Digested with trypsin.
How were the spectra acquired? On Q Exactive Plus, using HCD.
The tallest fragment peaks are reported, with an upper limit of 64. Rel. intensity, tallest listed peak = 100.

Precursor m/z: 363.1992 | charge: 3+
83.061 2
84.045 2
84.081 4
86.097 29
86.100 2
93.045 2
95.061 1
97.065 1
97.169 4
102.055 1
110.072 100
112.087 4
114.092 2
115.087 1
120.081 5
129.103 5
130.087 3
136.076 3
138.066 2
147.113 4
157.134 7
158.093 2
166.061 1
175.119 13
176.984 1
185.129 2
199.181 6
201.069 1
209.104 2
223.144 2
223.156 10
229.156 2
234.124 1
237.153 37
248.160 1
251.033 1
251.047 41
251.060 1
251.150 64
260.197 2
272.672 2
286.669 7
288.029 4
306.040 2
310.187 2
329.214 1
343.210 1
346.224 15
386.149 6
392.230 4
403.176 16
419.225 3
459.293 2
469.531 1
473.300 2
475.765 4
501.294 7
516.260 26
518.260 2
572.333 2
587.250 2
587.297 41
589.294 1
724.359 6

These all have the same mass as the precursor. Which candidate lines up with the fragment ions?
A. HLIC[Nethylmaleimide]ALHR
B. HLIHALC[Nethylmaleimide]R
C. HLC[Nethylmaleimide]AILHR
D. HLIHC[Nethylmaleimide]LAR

B, sequence HLIHALC[Nethylmaleimide]R.

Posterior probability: 99%
Ions assigned:
- imm. L/I, 86.10
- imm. H, 110.07
- imm. R-17, 112.09
- internal AL-28, 157.13
- y1-17, 158.09
- y1, 175.12
- internal AL, 185.13
- internal HA, 209.10
- a2, 223.16
- b2, 251.15
- b5^2, 286.67
- b6^2, 343.21
- b3-18, 346.22
- y2-17, 386.15
- y2, 403.18
- y6^2, 419.23
- a4, 473.30
- y7^2, 475.77
- b4, 501.29
- y3, 516.26
- b5, 572.33
- y4, 587.30
- y5, 724.36